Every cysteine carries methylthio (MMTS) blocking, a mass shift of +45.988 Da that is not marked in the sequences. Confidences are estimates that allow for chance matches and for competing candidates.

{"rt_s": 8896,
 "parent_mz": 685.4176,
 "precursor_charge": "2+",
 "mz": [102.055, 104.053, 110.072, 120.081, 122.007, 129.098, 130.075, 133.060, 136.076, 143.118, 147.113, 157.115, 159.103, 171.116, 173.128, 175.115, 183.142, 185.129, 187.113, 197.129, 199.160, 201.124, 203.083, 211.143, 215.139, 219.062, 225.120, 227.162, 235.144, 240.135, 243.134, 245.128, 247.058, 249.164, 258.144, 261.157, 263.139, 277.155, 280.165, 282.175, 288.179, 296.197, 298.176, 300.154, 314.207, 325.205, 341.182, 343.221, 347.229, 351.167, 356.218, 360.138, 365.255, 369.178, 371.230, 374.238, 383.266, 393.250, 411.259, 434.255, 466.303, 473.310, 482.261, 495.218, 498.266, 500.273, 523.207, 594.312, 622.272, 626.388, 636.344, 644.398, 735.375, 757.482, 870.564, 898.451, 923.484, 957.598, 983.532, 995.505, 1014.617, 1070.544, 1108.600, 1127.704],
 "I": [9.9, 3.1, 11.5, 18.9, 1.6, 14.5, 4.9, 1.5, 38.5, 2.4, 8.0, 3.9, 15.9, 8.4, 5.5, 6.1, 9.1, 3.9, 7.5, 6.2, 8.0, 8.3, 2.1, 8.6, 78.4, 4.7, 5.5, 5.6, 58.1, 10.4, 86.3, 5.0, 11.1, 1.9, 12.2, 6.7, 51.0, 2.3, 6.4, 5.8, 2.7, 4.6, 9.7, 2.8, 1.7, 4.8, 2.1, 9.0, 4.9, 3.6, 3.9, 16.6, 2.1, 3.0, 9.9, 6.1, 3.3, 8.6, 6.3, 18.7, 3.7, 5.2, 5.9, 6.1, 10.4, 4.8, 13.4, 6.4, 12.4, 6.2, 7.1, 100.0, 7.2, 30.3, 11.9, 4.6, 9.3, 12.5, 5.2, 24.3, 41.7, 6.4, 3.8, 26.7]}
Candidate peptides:
* LELGSLLPLSLSK | 99%
Chemical formula: C63H112N14O19
Monoisotopic mass: 1368.8228 Da
Backbone bonds with an ion: 8 of 12
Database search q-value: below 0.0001
Protein match: TNF alpha induced protein 2 (TNFAIP2, A0A8V0YSZ0)
Location: 335-347
Measured neutral mass: 1368.821 Da
Stretches of unproven order: L1-E2, P8-S10, L11-S12
Fragment annotation:
- imm(E), 102.055
- y1, 147.113
- int. SL-CO, 173.128
- int. SL, 201.124
- int. LP, 211.143
- a2, 215.139
- int. LGS-H2O, 240.135
- b2, 243.134
- int. LGS, 258.144
- int. PLS-H2O, 280.165
- int. SLL-H2O, 296.197
- int. PLS, 298.176
- int. ELG, 300.154
- int. SLL, 314.207
- y3, 347.229
- b3, 356.218
- int. LGSL, 371.230
- int. SLLP, 411.259
- b5-H2O, 482.261
- b5, 500.273
- y6-H2O, 626.388
- y6, 644.398
- y7, 757.482
- y8, 870.564
- y9, 957.598
- y10, 1014.617
- y11, 1127.704
Probably mixed in: VYIPCIYVLNK, charge 2, m/z 685.86; its peaks: y2 261.157, b2 263.139, y3 374.238, y4 473.310, b5 622.272, y7 898.451, y8 995.505

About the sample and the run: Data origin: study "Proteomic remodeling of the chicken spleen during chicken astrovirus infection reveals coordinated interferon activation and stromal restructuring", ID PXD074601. Sample origin: Gallus gallus. The study asks how chicken astrovirus infection, linked to white chick syndrome, changes the spleen proteome. Twenty-one-day-old specific-pathogen-free White Leghorn chickens were orally infected with the virus or given PBS, and spleens taken 4 days later were compared by label-free quantitative proteomics and integrated with earlier RNA-seq data. Sample details: strain: specific-pathogen-free White Leghorn; material: spleen; time: 4 days post-infection. Protease: trypsin. MS instrument: Q Exactive.